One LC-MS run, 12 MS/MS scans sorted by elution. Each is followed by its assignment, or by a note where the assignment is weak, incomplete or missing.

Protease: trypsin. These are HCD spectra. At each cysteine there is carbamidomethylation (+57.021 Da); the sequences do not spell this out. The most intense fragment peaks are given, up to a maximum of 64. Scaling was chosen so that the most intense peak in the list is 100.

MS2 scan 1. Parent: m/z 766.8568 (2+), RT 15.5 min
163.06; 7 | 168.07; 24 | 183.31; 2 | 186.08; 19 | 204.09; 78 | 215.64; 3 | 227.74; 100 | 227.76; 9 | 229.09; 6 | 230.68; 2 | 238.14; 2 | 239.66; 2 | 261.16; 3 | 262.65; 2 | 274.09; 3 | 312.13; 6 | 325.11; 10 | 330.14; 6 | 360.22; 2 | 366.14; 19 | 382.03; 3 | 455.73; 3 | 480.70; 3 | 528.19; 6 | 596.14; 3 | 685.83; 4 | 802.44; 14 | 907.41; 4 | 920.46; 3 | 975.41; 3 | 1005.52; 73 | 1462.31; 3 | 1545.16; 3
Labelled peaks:
y2: 261.16
y3: 360.22
b2: 229.09
b3: 330.14
b3-H2O: 312.13
HexNAc-2H2O oxonium: 168.07
HexNAc-H2O oxonium: 186.08
HexNAc oxonium: 204.09
HexHexNAc oxonium: 366.14
Hex2HexNAc oxonium: 528.19
Y3(2+): 685.83
Y0: 802.44
Y1: 1005.52
Matches:
  N[+730.2644]NTIVNK - 0.90
Backbone bonds with an ion: 4 of 6
Order not shown by the fragments: N6-K7

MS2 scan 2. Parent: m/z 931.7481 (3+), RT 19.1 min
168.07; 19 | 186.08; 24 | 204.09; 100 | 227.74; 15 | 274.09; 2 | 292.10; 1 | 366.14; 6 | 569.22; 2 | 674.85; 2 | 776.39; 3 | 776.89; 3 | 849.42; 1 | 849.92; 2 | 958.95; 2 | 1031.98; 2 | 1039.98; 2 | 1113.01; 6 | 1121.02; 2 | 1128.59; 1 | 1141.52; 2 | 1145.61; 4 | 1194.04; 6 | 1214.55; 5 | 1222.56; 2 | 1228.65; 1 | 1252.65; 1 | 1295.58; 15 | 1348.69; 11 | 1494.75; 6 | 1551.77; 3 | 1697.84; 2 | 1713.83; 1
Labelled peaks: nothing assigned
Matches: not identified

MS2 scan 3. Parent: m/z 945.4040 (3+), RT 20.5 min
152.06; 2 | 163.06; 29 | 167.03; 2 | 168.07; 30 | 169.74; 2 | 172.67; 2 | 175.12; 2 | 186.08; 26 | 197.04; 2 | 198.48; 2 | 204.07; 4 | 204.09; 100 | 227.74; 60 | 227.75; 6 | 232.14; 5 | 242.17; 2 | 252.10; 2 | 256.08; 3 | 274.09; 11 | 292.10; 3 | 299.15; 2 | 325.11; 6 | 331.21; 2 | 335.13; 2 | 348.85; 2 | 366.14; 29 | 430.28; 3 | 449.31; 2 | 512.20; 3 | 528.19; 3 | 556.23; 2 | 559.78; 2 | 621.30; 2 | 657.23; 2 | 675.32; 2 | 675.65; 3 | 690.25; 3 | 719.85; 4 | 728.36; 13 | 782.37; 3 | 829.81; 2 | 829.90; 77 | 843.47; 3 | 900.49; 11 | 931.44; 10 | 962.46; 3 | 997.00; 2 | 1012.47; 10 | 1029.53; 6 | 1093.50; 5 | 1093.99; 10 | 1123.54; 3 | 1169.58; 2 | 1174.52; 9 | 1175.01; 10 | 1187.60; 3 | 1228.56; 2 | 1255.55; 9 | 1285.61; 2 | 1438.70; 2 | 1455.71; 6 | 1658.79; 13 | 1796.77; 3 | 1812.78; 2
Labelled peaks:
y1: 175.12
y2: 232.14
y3: 331.21
y4: 430.28
y8: 843.47
y9: 900.49
y10: 1029.53
y12: 1187.60
b6: 556.23
y12-H2O: 1169.58
b3-NH3: 252.10
HexNAc-2H2O oxonium: 168.07
HexNAc-H2O oxonium: 186.08
HexNAc oxonium: 204.09
HexHexNAc oxonium: 366.14
Hex2HexNAc oxonium: 528.19
Y2(3+): 621.30
Y3(3+): 675.32
Y0(2+): 728.36
Y1(2+): 829.90
Y2(2+): 931.44
Y3(2+): 1012.47
Y4(2+): 1093.50
Y5(2+): 1174.52
Y0: 1455.71
Y1: 1658.79
Y3(3+) M+1: 675.65
Y4(2+) M+1: 1093.99
Matches:
  GPNGTEGPSQTVVGR carrying about 1378 Da of N-glycan of unsettled composition - 0.90

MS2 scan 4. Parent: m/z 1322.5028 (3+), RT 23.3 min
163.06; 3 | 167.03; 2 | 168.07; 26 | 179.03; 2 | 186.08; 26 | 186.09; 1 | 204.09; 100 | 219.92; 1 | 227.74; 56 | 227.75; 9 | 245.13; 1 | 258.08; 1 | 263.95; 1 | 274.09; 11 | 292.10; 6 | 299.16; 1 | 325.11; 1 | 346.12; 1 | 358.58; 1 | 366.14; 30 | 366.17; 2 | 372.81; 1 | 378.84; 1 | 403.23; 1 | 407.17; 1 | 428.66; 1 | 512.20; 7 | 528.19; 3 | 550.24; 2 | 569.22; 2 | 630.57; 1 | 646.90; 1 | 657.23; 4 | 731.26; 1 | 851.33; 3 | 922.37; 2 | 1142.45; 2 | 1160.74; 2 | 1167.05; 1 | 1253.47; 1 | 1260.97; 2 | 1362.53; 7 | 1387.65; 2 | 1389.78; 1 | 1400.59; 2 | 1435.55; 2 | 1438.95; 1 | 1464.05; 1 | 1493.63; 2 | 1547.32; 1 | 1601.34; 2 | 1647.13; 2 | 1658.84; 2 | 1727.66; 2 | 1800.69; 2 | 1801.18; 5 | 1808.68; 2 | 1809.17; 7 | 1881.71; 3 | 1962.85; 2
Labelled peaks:
y4: 550.24
y7: 851.33
y8: 922.37
y10: 1142.45
b2: 186.09
b3: 346.12
b16: 1727.66
y11-H2O: 1253.47
HexNAc-2H2O oxonium: 168.07
HexNAc-H2O oxonium: 186.08
HexNAc oxonium: 204.09
HexHexNAc oxonium: 366.14
HexHexNAcFuc oxonium: 512.20
Hex2HexNAc oxonium: 528.19
Y0(2+): 1260.97
Y1(2+): 1362.53
Y1+Fuc(2+): 1435.55
Y2(2+): 1464.05
Matches:
  GQCANGTCLCQEGYAGEDCSQR, glycosylated (about 1445 Da of glycan, composition uncertain) - 0.90

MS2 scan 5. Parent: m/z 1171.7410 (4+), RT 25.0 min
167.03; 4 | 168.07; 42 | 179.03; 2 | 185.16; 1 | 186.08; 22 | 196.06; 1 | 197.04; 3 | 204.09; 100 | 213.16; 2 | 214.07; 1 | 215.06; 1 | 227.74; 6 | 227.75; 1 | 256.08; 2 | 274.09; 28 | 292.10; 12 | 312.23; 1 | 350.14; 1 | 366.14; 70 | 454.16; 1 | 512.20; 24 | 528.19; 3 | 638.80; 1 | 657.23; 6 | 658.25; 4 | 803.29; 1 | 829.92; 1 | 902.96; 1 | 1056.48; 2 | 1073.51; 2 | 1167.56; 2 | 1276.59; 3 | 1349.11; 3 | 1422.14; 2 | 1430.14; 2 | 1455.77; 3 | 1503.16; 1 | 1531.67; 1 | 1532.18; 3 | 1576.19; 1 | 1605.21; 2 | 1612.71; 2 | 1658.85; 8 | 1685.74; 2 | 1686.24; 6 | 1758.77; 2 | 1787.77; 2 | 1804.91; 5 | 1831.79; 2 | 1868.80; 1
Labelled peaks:
y10: 1073.51
b2: 213.16
b3: 312.23
y10-NH3: 1056.48
a2: 185.16
HexNAc-2H2O oxonium: 168.07
HexNAc-H2O oxonium: 186.08
HexNAc oxonium: 204.09
NeuAc-H2O oxonium: 274.09
NeuAc oxonium: 292.10
HexHexNAc oxonium: 366.14
HexHexNAcFuc oxonium: 512.20
Hex2HexNAc oxonium: 528.19
HexHexNAcNeuAc oxonium: 657.23
Y1(2+): 829.92
Y1+Fuc(2+): 902.96
Y0: 1455.77
Y1: 1658.85
Y1+Fuc: 1804.91
Matches:
  VLVAPPSEEANTTK plus an N-glycan near 3227 Da; its composition is open, taking the precursor as the M+1 isotope peak - 0.90

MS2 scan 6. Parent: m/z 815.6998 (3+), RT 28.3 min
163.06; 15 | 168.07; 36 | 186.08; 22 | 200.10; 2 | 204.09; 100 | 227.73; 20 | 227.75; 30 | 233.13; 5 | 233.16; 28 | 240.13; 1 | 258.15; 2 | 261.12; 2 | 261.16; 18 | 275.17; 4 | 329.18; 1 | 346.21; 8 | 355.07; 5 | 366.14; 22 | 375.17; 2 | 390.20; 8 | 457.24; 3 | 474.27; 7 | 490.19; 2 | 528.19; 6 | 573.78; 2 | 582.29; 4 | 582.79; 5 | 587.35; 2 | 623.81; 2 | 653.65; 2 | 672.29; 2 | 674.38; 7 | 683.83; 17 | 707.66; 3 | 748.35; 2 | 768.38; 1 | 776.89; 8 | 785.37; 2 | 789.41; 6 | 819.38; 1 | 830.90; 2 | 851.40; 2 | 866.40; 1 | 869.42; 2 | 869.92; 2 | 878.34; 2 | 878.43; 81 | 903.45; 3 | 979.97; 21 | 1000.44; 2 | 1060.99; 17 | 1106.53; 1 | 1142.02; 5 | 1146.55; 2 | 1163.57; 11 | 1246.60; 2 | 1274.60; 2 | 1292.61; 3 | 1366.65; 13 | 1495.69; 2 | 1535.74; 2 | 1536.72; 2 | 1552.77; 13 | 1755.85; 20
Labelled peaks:
y2: 275.17
y3: 346.21
y4: 474.27
y5: 587.35
y6: 674.38
y7: 789.41
y8: 903.45
y10: 1163.57
y10(2+): 582.29
y11: 1292.61
b2: 261.16
b3: 390.20
y2-NH3: 258.15
y3-NH3: 329.18
y4-NH3: 457.24
y10-NH3: 1146.55
y10-NH3(2+): 573.78
y11-H2O: 1274.60
a2: 233.16
HexNAc-2H2O oxonium: 168.07
HexNAc-H2O oxonium: 186.08
HexNAc oxonium: 204.09
HexHexNAc oxonium: 366.14
Hex2HexNAc oxonium: 528.19
Y2(3+): 653.65
Y3(3+): 707.66
Y0(2+): 776.89
Y1(2+): 878.43
Y2(2+): 979.97
Y3(2+): 1060.99
Y4(2+): 1142.02
Y0: 1552.77
Y1: 1755.85
internal-QA: 200.10
internal-PY-CO: 233.13
internal-PY: 261.12
internal-PYN: 375.17
internal-PYND: 490.19
y10(2+) M+1: 582.79
Matches:
  FLEPYN[+892.3172]DSIQAQK - 0.90
Backbone bonds with an ion: 9 of 12
Order not shown by the fragments: F1-L2, P4-Y5, Q12-K13

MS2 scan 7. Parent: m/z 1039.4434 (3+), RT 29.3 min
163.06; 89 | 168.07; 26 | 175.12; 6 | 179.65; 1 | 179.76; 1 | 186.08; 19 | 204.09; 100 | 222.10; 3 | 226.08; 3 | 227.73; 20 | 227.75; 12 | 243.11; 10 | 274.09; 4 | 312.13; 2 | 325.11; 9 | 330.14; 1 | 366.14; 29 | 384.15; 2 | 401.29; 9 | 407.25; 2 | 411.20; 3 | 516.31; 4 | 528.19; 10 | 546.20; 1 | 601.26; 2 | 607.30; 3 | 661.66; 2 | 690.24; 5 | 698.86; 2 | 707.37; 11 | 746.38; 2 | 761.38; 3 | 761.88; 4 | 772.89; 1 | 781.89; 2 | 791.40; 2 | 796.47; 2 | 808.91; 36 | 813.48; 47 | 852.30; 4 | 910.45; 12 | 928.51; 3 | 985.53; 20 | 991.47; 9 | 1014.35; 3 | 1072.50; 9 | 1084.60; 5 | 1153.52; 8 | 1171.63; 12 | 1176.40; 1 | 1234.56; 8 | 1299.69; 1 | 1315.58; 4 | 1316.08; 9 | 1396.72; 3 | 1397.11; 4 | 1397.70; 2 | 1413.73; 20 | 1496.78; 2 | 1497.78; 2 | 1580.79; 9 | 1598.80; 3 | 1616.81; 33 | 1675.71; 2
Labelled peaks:
y1: 175.12
y3: 401.29
y4: 516.31
y7: 813.48
y7(2+): 407.25
y8: 928.51
y9: 985.53
y10: 1084.60
y11: 1171.63
y12: 1299.69
b2: 243.11
b3: 330.14
b6: 601.26
b2-NH3: 226.08
b3-H2O: 312.13
b4-H2O: 411.20
HexNAc-2H2O oxonium: 168.07
HexNAc-H2O oxonium: 186.08
HexNAc oxonium: 204.09
HexHexNAc oxonium: 366.14
Hex2HexNAc oxonium: 528.19
Y2(3+): 607.30
Y0(2+): 707.37
Y1(2+): 808.91
Y2(2+): 910.45
Y3(2+): 991.47
Y4(2+): 1072.50
Y5(2+): 1153.52
Y0: 1413.73
Y1: 1616.81
Matches:
  NQSVGDPTVDLIR, glycosylated (about 1703 Da of glycan, composition uncertain) - 0.90

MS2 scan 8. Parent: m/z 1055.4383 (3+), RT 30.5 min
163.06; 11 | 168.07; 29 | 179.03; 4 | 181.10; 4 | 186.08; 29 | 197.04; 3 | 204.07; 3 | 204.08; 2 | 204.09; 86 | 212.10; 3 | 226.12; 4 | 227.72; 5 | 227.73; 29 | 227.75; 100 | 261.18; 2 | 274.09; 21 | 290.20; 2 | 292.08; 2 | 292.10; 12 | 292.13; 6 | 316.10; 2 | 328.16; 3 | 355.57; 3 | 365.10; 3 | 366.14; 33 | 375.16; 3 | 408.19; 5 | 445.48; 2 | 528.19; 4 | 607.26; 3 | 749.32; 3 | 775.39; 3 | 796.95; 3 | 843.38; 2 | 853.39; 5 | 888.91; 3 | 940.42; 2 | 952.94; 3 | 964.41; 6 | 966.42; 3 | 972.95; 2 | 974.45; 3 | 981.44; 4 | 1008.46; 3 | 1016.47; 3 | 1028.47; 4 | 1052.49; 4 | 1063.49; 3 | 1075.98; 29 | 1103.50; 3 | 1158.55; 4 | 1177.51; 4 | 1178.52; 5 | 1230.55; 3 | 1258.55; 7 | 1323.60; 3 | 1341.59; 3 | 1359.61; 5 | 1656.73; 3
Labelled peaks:
y3: 408.19
y8: 940.42
y12: 1341.59
y15: 1656.73
b2: 292.13
b5: 607.26
b9: 1008.46
y12-H2O: 1323.60
b3-H2O: 375.16
HexNAc-2H2O oxonium: 168.07
HexNAc-H2O oxonium: 186.08
HexNAc oxonium: 204.09
HexHexNAc oxonium: 366.14
Hex2HexNAc oxonium: 528.19
Y0(2+): 974.45
Y1(2+): 1075.98
Y2(2+): 1177.51
Y3(2+): 1258.55
Matches:
  YQTVDSSNIDGFVNCTK, glycosylated (about 1216 Da of glycan, composition uncertain) - 0.90

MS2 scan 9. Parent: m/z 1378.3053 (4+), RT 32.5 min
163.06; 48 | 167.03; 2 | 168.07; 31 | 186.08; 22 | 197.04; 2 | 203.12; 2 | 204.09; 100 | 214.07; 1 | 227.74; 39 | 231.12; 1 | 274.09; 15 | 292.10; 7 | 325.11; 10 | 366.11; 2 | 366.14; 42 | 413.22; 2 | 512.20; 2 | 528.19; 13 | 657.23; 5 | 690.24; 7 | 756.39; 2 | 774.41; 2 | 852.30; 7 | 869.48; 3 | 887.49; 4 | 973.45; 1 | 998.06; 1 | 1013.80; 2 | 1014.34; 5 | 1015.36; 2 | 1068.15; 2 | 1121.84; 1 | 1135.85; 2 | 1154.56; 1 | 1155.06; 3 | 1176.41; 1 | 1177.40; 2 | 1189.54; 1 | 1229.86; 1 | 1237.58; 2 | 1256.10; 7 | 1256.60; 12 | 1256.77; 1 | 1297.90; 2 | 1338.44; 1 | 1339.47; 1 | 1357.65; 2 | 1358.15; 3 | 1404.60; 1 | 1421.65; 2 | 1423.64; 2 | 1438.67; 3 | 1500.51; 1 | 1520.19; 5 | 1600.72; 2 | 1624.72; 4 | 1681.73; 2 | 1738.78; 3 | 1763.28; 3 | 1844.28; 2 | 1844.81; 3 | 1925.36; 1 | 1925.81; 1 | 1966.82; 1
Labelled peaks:
b2: 231.12
b7: 774.41
b8: 887.49
b13: 1357.65
b4-H2O: 413.22
b7-H2O: 756.39
b8-H2O: 869.48
a2: 203.12
HexNAc-2H2O oxonium: 168.07
HexNAc-H2O oxonium: 186.08
HexNAc oxonium: 204.09
NeuAc-H2O oxonium: 274.09
NeuAc oxonium: 292.10
HexHexNAc oxonium: 366.14
HexHexNAcFuc oxonium: 512.20
Hex2HexNAc oxonium: 528.19
HexHexNAcNeuAc oxonium: 657.23
Y1(2+): 1154.56
Y2(2+): 1256.10
Y1(2+) M+1: 1155.06
Y2(2+) M+1: 1256.60
Matches:
  MVVTLTELPSGNDTSGLENK with an N-glycan of about 3405 Da, composition not settled - 0.90

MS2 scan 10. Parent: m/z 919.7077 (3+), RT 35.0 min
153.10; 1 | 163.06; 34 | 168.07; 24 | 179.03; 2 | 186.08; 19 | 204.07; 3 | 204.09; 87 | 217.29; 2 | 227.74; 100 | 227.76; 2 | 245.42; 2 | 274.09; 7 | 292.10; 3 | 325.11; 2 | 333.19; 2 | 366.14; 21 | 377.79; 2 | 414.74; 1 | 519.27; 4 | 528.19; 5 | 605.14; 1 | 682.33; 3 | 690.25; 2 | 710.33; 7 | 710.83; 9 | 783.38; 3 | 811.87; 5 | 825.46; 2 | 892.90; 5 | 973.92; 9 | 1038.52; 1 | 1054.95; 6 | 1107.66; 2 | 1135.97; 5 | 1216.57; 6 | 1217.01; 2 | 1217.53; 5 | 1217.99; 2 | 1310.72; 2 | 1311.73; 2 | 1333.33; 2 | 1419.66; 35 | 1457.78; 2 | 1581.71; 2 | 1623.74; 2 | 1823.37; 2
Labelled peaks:
y2: 333.19
y3: 519.27
y4: 682.33
y5: 783.38
HexNAc-2H2O oxonium: 168.07
HexNAc-H2O oxonium: 186.08
HexNAc oxonium: 204.09
HexHexNAc oxonium: 366.14
Hex2HexNAc oxonium: 528.19
Y1(2+): 710.33
Y2(2+): 811.87
Y3(2+): 892.90
Y4(2+): 973.92
Y5(2+): 1054.95
Y0: 1216.57
Y1: 1419.66
Y1(2+) M+1: 710.83
Matches:
  GYNVTYWWK with an N-glycan of about 1541 Da, composition not settled - 0.90

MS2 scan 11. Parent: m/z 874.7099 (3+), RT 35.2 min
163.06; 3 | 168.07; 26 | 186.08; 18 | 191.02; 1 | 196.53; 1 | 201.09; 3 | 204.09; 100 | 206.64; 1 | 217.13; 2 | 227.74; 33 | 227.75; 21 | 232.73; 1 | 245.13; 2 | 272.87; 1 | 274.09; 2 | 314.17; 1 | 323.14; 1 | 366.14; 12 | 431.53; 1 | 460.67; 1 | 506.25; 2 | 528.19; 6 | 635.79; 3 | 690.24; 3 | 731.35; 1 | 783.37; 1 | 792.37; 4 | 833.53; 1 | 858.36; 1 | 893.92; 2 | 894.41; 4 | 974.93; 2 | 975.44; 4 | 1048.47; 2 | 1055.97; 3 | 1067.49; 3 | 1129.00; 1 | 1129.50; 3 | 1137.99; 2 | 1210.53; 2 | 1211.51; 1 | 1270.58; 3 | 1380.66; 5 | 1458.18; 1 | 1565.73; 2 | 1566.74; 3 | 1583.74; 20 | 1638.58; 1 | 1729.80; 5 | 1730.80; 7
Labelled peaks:
y5: 506.25
y9: 1067.49
b2: 201.09
b3: 314.17
HexNAc-2H2O oxonium: 168.07
HexNAc-H2O oxonium: 186.08
HexNAc oxonium: 204.09
HexHexNAc oxonium: 366.14
Hex2HexNAc oxonium: 528.19
Y1(2+): 792.37
Y2(2+): 893.92
Y3(2+): 974.93
Y4(2+): 1055.97
Y0: 1380.66
Y1: 1583.74
Y1+Fuc: 1729.80
internal-PF-CO: 217.13
internal-PF: 245.13
Y2(2+) M+1: 894.41
Y1+Fuc M+1: 1730.80
Matches:
  EALPFWMN[+1241.4545]STGK - 0.90
Backbone bonds with an ion: 3 of 11
Order not shown by the fragments: E1-A2, P4-M7, N8-K12

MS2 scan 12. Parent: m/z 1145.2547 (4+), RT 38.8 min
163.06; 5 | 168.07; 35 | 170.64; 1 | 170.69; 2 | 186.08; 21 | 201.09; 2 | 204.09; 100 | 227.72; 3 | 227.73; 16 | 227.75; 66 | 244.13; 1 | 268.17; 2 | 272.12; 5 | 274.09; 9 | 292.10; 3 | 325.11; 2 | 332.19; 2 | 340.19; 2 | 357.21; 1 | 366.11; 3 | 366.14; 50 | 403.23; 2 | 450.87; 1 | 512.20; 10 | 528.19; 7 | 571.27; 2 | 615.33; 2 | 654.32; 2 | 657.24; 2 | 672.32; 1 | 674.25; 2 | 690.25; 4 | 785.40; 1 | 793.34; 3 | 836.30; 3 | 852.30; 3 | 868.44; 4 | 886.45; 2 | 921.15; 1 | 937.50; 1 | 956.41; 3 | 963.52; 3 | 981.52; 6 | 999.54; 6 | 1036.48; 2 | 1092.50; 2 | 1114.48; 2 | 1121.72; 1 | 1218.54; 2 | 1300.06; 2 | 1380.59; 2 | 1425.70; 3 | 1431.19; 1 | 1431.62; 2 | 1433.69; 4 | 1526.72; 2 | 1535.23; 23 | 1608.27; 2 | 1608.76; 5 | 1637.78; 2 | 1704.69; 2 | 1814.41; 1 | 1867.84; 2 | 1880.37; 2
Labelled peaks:
y3: 332.19
y4: 403.23
y7: 793.34
y8: 956.41
y10: 1114.48
y18: 1867.84
b2: 201.09
b3: 272.12
b6: 571.27
b7: 672.32
b8: 785.40
b9: 886.45
b10: 999.54
b7-H2O: 654.32
b9-H2O: 868.44
b10-H2O: 981.52
a3: 244.13
HexNAc-2H2O oxonium: 168.07
HexNAc-H2O oxonium: 186.08
HexNAc oxonium: 204.09
HexHexNAc oxonium: 366.14
HexHexNAcFuc oxonium: 512.20
Hex2HexNAc oxonium: 528.19
Y0(2+): 1433.69
Y1(2+): 1535.23
Y1+Fuc(2+): 1608.27
internal-LPG: 268.17
internal-GLVS: 357.21
Y1+Fuc(2+) M+1: 1608.76
Matches:
  AEALGETLTLPGLVSADNGTYTCEAANK with an N-glycan of about 1712 Da, composition not settled - 0.90